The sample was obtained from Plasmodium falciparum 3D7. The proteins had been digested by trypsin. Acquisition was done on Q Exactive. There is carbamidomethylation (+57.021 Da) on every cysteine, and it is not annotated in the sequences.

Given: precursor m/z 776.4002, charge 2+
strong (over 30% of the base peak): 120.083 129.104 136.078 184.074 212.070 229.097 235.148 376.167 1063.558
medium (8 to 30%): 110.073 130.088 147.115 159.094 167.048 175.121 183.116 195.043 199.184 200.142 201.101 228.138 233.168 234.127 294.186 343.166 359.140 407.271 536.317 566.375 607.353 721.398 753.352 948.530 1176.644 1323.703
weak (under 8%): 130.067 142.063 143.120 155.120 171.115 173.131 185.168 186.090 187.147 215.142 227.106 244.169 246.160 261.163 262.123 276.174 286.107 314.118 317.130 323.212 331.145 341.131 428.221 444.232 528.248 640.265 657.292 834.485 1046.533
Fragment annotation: 147.115: y1; 294.186: y2; 407.271: y3; 536.317: y4; 607.353: y5; 721.398: y6; 834.485: y7; 948.530: y8; 1063.558: y9; 1176.644: y10; 1323.703: y11; 229.097: b2; 376.167: b3; 129.104: y1-H2O; 130.088: y1-NH3; 276.174: y2-H2O; 1046.533: y9-NH3; 212.070: b2-NH3; 359.140: b3-NH3; 201.101: a2; 186.090: internal NA; 200.142: internal NL-CO; 228.138: internal NL; 233.168: internal FI-CO; 234.127: internal NF-CO; 261.163: internal FI; 262.123: internal NF; 343.166: internal IDN; 428.221: internal LNAE; 120.083: imm F
Proposed sequence: NNFIDNLNAELFK (0.90)
Theoretical neutral mass: 1550.7729 Da; Mass error: +8.3 ppm; Measured neutral mass: 1550.786 Da